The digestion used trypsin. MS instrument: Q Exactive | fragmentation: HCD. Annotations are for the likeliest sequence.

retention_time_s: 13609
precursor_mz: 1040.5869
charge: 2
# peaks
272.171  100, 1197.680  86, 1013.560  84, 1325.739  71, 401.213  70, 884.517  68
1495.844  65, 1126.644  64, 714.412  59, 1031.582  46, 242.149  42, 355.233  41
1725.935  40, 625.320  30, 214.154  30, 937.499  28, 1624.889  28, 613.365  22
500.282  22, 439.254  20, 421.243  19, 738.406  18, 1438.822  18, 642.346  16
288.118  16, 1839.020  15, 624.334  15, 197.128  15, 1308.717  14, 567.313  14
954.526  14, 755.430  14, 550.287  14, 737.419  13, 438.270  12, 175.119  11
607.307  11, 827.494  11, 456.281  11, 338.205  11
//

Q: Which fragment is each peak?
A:
175.12 y1
214.15 a2
242.15 b2
272.17 y2
288.12 int TEG
338.21 b3-NH3
355.23 b3
401.21 y3
438.27 b4-H2O
439.25 b4-NH3
456.28 b4
500.28 y4
567.31 b5-H2O
613.37 y5
624.33 b6-H2O
625.32 b6-NH3
642.35 b6
714.41 y6
737.42 b7-H2O
738.41 b7-NH3
755.43 b7
827.49 y7
884.52 y8
937.50 b9-NH3
954.53 b9
1013.56 y9
1031.58 precursor-H2O²⁺
1126.64 y10
1197.68 y11
1308.72 y12-NH3
1325.74 y12
1438.82 y13
1495.84 y14
1624.89 y15
1725.94 y16
1839.02 y17

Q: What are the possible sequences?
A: QLLTEGLQAIEGITLVEPR
ID confidence: high, 99%
Other possibilities: nothing close

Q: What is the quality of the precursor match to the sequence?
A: Since the calculated m/z is 1040.5861, the error works out to +0.8 ppm.

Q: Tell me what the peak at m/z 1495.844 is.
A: It is y14 at m/z 1495.844: the last 14 residues (GLQAIEGITLVEPR), charge 1+.

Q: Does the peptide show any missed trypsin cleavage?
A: Zero missed sites.